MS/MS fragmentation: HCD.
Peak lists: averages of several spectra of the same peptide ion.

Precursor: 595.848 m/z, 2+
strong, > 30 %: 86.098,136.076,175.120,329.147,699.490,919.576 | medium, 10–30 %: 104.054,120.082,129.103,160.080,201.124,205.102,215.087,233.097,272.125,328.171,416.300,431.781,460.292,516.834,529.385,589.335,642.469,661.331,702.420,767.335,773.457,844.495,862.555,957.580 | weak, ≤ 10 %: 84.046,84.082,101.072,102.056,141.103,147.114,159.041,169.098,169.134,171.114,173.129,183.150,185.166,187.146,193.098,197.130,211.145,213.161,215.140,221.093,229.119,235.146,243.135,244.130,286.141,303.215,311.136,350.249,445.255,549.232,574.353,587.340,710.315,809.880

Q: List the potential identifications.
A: [+43.0058]-DLGYGLLLKR (prob. 99%)

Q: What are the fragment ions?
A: 175.120: y1+ +R, 303.215: y2+ +K, 416.300: y3+ +L, 529.385: y4+ +L, 642.469: y5+ +L, 699.490: y6+ +G, 350.249: y6++, 862.555: y7+ +Y, 431.781: y7++, 919.576: y8+ +G, 460.292: y8++, 516.834: y9++ +L, 159.041: b1+ +[+43.0058]-D, 272.125: b2+ +L, 329.147: b3+ +G, 549.232: b5+ +YG, 311.136: b3-H2O+, 244.130: a2+, 587.340: p-NH3++, 171.114: int(LG), 193.098: int(GY-CO), 221.093: int(GY), 84.082: immonium K-NH3, 86.098: immonium L/I, 136.076: immonium Y

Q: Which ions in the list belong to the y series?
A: y1, y2, y3, y4, y5, y6, y7, y8 and y9.

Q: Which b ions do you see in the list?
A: b1, b2, b3 and b5.